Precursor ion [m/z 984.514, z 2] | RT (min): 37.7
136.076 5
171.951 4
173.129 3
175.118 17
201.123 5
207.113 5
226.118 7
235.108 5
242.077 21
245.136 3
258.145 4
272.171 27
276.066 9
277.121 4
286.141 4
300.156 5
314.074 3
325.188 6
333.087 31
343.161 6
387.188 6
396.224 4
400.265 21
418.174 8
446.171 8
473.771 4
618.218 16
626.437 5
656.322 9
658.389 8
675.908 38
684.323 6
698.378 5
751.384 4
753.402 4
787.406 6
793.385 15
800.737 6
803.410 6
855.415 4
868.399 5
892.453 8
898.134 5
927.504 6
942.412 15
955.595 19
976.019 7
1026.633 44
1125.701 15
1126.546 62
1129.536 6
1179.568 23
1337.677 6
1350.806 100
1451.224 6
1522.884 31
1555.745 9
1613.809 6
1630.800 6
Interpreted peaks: y1 = 175.118; y2 = 272.171; y3 = 400.265; y5 = 626.437; y8 = 955.595; y9 = 1026.633; y10 = 1125.701; y12 = 1350.806; y12^2 = 675.908; y14 = 1522.884; b2 = 276.066; b3 = 333.087; b4 = 446.171; b6 = 618.218; b9 = 942.412; a4 = 418.174; internal PQ = 226.118; internal VAS = 258.145; internal LGD = 286.141; internal PQV = 325.188; internal GLGD = 343.161; internal VASE = 387.188; internal PQVA = 396.224
Peptide matches:
- DC(cam)GLGDPQVASELLLKPR, probability 0.99
Mods: carbamidomethylation on C2; Chemical formula: C84H142N24O28S; Calculated monoisotopic mass: 1967.0146 Da; Protein match: Pentatricopeptide repeat-containing protein 1, mitochondrial (PTCD1, O75127); Observed mass: 1967.013 Da

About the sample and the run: The sample under study is from Homo sapiens. Conditions of this sample: run type: fraction series; strain: Hep3B; material: cells; health: hepatocellular carcinoma; method: Q Exactive, data-dependent LC-MS/MS; fraction: fraction 7. Fragmentation type: HCD.